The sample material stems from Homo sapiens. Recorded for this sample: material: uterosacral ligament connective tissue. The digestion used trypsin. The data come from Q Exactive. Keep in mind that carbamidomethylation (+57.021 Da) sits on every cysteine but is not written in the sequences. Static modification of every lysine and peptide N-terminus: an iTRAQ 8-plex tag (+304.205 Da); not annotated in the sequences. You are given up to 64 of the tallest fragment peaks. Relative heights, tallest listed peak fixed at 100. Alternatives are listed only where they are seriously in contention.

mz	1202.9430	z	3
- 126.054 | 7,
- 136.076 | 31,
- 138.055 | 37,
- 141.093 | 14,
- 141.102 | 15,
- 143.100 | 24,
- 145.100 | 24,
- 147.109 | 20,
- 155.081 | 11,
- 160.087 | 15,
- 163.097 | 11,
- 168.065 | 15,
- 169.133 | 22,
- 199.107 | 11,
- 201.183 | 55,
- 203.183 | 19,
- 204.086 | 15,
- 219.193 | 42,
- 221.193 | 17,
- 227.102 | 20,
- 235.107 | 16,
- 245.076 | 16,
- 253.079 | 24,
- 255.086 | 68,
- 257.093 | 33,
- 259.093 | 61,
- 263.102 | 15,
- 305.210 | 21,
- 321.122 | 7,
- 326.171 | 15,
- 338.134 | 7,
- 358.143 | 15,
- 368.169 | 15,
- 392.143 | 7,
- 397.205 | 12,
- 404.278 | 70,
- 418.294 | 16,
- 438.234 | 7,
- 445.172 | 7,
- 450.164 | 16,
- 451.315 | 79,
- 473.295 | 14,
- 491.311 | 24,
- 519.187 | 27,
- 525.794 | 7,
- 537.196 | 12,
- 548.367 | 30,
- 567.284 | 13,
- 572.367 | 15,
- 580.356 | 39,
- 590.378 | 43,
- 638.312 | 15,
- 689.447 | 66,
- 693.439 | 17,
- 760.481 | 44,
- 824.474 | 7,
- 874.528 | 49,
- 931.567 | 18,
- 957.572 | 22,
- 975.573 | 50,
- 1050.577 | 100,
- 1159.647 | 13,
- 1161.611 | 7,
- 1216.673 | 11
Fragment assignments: 1050.577 [y6]; 451.315 [y1]; 404.278 [b1]; 689.447 [b4]; 975.573 [b7]; 874.528 [b6]; 760.481 [b5]; 590.378 [b3]; 580.356 [y2]; 136.076 [Imm-Y]; 491.311 [b2]; 957.572 [b7-18]; 305.210 [tag ion]; 227.102 [internal PE]; 693.439 [y3]; 245.076 [internal DE]; 235.107 [internal FD-28]; 263.102 [internal FD]; 572.367 [b3-18]; 326.171 [internal PVE]; 358.143 [internal PEM]; 473.295 [b2-18]; 1159.647 [b9]; 397.205 [internal PVEA]; 199.107 [internal TP]; 1216.673 [b10]; 155.081 [internal GP]; 824.474 [y4]; 1161.611 [y7-17]; 392.143 [internal FDE]; 525.794 [y6(2+)]; 438.234 [internal PSGPV]
Suggested sequence: VSVVANTPSGPVEAFDFDEYQPEMLEK - 99%
Calculated monoisotopic mass: 3605.8061 Da
Intensity explained: 55%
Backbone bonds with an ion: 14 of 26
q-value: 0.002
Observed mass: 3605.807 Da